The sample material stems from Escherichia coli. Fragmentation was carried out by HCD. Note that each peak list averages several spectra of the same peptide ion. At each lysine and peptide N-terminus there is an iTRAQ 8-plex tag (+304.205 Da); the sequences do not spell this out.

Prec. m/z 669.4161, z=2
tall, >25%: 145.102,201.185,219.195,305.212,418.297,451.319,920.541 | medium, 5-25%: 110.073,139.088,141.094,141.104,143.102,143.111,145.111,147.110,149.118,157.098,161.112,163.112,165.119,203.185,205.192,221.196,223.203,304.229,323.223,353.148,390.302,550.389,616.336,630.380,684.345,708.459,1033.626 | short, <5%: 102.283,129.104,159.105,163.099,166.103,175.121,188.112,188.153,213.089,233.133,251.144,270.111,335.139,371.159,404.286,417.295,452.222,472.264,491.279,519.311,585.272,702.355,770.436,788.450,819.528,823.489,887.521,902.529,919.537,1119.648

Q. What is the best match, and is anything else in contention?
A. LPDGTVK - 99%

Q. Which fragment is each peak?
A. 451.32 y1, 550.39 y2, 708.46 y4, 823.49 y5, 920.54 y6, 418.30 b1, 630.38 b3, 788.45 b5, 887.52 b6, 902.53 y6-H2O, 770.44 b5-H2O, 390.30 a1, 270.11 internal PDG, 371.16 internal PDGT, 305.21 cleaved tag